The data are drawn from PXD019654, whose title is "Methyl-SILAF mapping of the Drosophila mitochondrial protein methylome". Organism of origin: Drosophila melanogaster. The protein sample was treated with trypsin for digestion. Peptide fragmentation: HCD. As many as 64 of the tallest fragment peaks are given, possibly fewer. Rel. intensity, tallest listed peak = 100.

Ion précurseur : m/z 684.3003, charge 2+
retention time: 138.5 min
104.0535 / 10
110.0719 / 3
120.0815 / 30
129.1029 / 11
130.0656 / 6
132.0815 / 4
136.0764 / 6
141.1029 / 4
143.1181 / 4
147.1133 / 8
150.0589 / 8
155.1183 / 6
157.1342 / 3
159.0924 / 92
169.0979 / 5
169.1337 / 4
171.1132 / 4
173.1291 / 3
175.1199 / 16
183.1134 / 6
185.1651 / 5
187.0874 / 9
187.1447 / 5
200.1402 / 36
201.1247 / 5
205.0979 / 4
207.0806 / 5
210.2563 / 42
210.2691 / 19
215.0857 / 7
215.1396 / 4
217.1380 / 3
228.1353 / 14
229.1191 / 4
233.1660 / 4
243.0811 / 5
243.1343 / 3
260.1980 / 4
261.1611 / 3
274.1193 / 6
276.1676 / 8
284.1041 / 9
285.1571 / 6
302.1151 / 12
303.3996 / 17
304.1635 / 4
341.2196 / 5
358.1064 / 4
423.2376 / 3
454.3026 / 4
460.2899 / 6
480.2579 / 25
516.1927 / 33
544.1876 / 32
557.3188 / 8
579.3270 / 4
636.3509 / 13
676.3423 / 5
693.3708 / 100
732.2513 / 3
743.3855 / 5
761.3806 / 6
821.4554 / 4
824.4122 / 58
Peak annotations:
104.0535,immonium M
120.0815,immonium F
159.0924,immonium W
175.1199,y(1)
205.0979,int GF
215.0857,a(2)
243.0811,b(2)
274.1193,int DW-CO
276.1676,y(2)
302.1151,int DW
358.1064,b(3)
423.2376,y(3)
480.2579,y(4)
516.1927,a(4)
544.1876,b(4)
579.3270,y(5)
636.3509,y(6)
676.3423,y(7)-NH3
693.3708,y(7)
732.2513,b(6)
824.4122,y(8)
Best hit: C[+39.9949]VDWMGGVGFTR [0.75]